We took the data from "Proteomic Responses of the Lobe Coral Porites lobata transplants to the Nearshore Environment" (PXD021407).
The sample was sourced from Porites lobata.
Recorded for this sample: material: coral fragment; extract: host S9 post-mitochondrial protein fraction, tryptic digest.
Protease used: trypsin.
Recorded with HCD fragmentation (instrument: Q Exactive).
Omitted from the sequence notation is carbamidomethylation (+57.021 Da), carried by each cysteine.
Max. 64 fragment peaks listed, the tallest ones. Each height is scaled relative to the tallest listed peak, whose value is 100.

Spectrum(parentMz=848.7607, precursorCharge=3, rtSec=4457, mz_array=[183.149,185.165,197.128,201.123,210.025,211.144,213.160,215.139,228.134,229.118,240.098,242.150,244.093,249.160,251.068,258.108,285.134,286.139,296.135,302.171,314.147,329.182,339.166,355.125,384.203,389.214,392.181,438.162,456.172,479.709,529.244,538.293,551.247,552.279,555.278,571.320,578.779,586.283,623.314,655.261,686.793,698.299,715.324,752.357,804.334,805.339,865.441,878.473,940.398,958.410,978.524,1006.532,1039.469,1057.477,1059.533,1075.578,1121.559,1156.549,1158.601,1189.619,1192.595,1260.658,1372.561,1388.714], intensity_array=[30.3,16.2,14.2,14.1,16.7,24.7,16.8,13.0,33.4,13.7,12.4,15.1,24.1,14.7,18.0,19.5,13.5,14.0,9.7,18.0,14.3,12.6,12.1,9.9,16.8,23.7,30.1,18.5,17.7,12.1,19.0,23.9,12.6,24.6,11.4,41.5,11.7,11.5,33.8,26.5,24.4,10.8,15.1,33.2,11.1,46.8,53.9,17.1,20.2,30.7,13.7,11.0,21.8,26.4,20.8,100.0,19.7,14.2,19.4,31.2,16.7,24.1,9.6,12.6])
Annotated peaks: 183.149 -> int PI-CO, 197.128 -> int TL-H2O, 201.123 -> y2-NH3, 211.144 -> int PI, 215.139 -> int TL, 228.134 -> int QV, 240.098 -> b2-H2O, 244.093 -> int DQ, 258.108 -> b2, 314.147 -> int QAN, 329.182 -> int GGTL, 355.125 -> b4-NH3, 389.214 -> y4, 456.172 -> b5-NH3, 538.293 -> y10^2, 552.279 -> y5, 586.283 -> b6, 623.314 -> y6, 698.299 -> b7-NH3, 715.324 -> b7, 752.357 -> y7, 865.441 -> y8, 940.398 -> b9-H2O, 958.410 -> b9, 978.524 -> y9, 1039.469 -> b10-H2O, 1057.477 -> b10, 1075.578 -> y10, 1156.549 -> b11, 1189.619 -> y11, 1260.658 -> y12, 1388.714 -> y13
Top candidate: QEGGTLEDQVVQANPILEAYGNAK
Confidence in the match: very strong
Modified residues: none
Elemental formula: C109H174N30O40
Calculated monoisotopic mass: 2543.2504 Da
Share of listed intensity explained: 57%
Bonds covered: 15 of 23
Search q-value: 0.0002
Protein: Myosin heavy chain (PLOB_00043464, A0ABN8PK59)
Taxon: Porites lobata
Residues the ladder does not order: Q1-E2, G3-L6, D8-Q9, G21-K24